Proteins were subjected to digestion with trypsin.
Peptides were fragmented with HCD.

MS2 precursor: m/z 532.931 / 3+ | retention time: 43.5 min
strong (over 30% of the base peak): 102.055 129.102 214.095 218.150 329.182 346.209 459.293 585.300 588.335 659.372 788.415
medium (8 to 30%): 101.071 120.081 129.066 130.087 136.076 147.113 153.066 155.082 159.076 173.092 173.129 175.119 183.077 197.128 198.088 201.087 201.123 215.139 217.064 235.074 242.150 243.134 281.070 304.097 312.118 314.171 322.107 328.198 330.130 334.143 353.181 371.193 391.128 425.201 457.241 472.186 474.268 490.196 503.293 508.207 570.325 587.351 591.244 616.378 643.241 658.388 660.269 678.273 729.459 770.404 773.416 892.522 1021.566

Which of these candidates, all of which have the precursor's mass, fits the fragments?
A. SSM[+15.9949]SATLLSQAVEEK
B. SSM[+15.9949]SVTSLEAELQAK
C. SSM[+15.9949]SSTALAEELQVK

Pick B, SSM[+15.9949]SVTSLEAELQAK. Matched b and y ions per candidate: 2 for A, 9 for B and 3 for C.

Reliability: very strong
Labelled peaks:
| m/z | ion |
|---|---|
| 147.113 | y1 |
| 218.150 | y2 |
| 346.209 | y3 |
| 459.293 | y4 |
| 588.335 | y5 |
| 659.372 | y6 |
| 788.415 | y7 |
| 322.107 | b3 |
| 508.207 | b5 |
| 129.102 | y1-H2O |
| 130.087 | y1-NH3 |
| 201.123 | y2-NH3 |
| 328.198 | y3-H2O |
| 329.182 | y3-NH3 |
| 570.325 | y5-H2O |
| 770.404 | y7-H2O |
| 304.097 | b3-H2O |
| 391.128 | b4-H2O |
| 490.196 | b5-H2O |
| 591.244 | b6-H2O |
| 678.273 | b7-H2O |
| 173.092 | int EA-CO |
| 183.077 | int EA-H2O |
| 201.087 | int EA |
| 215.139 | int LE-CO |
| 217.064 | int SM[+15.9949]-H2O |
| 235.074 | int SM[+15.9949] |
| 242.150 | int LQ |
| 243.134 | int LE |
| 312.118 | int EAE-H2O |
| 314.171 | int LEA |
| 330.130 | int EAE |
| 334.143 | int M[+15.9949]SV |
| 353.181 | int ELQ-H2O |
| 371.193 | int ELQ |
| 101.071 | imm(Q) |
| 102.055 | imm(E) |